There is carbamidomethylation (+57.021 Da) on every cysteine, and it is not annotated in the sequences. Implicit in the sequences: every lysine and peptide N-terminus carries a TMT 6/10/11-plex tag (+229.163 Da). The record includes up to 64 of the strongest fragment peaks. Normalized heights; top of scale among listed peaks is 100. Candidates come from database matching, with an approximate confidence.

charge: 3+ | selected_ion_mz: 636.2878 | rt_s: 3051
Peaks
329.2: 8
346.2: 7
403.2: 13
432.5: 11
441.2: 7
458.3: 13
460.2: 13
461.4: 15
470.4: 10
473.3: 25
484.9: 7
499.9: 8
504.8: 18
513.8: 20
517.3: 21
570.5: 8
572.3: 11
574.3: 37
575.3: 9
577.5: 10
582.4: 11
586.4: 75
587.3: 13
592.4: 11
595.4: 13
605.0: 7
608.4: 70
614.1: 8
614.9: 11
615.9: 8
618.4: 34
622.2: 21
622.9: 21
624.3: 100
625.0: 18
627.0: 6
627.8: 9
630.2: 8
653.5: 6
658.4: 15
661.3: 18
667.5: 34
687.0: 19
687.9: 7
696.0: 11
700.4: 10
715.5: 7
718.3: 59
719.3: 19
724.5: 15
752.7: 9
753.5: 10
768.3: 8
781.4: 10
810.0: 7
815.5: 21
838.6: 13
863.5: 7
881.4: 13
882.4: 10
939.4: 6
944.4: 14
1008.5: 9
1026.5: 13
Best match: GSSYGSGGGSYGSGGGGGGGR
Reliability: very high, 99%
Alternative assignments: -
Modified residues: only the fixed ones; Calculated monoisotopic mass: 1905.8404 Da; Matched intensity: 59%; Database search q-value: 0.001; Organism: Homo sapiens; Cleavage: one end was not made by the enzyme; Order not shown by the fragments: G1-S3, Y4-S6, G20-R21
Matched peaks:
346.2  y4
403.2  y5
460.2  y6
517.3  y7
574.3  y8
661.3  y9
718.3  y10
881.4  y11
441.2  y11++
484.9  y12++
570.5  y15++
461.4  b3
768.3  b6
939.4  b9
1026.5  b10
595.4  b11++
667.5  b13++
696.0  b14++
724.5  b15++
781.4  b17++
810.0  b18++
838.6  b19++
329.2  y4-NH3
700.4  y10-H2O
863.5  y11-H2O
605.0  y16-H2O++
586.4  b11-H2O++
614.9  b12-H2O++
658.4  b13-H2O++
687.0  b14-H2O++
653.5  a5
624.3  b4 or b12++
1008.5  b10-H2O or y13-NH3
575.3  y8 13C
719.3  y10 13C

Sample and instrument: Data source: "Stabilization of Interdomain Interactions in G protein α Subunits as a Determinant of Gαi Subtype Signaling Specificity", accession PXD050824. The analysed material came from Homo sapiens. The protein sample was treated with trypsin for digestion. Instrument: Orbitrap Fusion, CID. Low-resolution MS/MS; allow 0.5 m/z on fragment masses.